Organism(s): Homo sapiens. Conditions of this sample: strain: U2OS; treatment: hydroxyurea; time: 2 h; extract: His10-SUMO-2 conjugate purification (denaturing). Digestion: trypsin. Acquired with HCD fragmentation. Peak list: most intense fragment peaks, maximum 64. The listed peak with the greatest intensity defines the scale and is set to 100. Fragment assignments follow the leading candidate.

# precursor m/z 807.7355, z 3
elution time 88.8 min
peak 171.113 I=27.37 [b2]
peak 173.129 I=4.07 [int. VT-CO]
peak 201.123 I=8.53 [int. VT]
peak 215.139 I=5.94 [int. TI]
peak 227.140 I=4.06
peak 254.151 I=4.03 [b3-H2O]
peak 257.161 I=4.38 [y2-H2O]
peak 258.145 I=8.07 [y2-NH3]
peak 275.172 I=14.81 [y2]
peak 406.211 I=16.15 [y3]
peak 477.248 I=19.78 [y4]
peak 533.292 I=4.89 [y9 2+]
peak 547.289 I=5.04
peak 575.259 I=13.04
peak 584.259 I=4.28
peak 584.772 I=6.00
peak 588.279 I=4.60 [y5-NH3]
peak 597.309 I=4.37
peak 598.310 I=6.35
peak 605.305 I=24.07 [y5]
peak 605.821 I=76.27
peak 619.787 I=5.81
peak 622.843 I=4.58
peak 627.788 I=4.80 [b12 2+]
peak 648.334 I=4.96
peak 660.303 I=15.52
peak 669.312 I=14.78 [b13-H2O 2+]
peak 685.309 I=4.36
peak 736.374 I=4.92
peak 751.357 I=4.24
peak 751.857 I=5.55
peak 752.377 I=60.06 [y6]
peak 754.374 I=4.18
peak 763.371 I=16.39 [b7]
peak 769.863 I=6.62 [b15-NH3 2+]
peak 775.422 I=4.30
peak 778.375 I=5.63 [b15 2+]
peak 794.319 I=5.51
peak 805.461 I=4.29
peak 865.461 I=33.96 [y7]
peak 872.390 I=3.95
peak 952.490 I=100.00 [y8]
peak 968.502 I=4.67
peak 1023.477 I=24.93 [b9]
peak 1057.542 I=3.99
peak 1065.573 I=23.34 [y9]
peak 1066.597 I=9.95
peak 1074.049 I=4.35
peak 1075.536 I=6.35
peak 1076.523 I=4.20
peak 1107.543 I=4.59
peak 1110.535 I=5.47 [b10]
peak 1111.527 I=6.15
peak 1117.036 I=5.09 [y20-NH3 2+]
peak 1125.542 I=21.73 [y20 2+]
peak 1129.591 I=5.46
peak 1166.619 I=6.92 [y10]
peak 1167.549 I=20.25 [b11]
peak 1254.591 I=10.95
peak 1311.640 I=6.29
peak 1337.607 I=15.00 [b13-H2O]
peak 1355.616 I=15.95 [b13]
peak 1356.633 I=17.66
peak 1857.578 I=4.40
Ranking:
  AVTGYRDPYSGSTISLFQAMQK as its M+1 isotope (90%)
Elemental formula: C107H166N28O34S; Backbone bonds with an ion: 14 of 21; Species: Homo sapiens; Order taken from the database: A1-V2, T3-D7, P8-Y9, Q21-K22